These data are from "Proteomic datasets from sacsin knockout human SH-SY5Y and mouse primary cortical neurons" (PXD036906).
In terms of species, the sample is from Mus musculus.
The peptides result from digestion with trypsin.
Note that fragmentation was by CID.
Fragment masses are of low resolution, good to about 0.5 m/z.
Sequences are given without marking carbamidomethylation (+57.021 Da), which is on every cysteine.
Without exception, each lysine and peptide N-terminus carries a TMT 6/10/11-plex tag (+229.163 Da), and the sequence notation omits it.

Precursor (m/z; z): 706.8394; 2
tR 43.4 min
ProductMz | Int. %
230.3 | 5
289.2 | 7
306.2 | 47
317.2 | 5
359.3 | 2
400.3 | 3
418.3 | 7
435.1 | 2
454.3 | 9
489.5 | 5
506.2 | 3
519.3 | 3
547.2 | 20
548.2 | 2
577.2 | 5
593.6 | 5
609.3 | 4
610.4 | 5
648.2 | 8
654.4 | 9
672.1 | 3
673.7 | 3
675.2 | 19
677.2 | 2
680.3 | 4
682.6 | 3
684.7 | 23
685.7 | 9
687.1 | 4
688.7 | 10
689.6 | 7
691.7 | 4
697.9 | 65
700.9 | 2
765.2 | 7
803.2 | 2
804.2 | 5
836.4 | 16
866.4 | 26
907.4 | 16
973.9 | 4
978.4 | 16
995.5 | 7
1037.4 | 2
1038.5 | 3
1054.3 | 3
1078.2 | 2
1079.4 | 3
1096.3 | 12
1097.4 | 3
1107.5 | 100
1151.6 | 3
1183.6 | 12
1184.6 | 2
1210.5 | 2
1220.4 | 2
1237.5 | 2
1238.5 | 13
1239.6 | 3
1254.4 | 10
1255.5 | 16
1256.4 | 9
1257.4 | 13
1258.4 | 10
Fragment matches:
ion	m/z
y2	306.2
y3	435.1
y4	506.2
y5	577.2
y7	765.2
y8	866.4
y9	995.5
y10	1096.3
b1	317.2
b2	418.3
b3	547.2
b4	648.2
b6	836.4
b7	907.4
b8	978.4
b9	1107.5
b10	1238.5
b2-H2O	400.3
a3	519.3
parent-H2O++	697.9
b3 isotope	548.2
y10 isotope	1097.4
b10 isotope	1239.6
Leading candidate: STETGMAAEMR
Match confidence: very high
Modifications: only the fixed ones; Calculated mass: 1411.6638 Da; Backbone bonds with an ion: 9 of 10; Protein match: Regulating synaptic membrane exocytosis protein 1 (Rims1, Q99NE5); Location: 1240-1250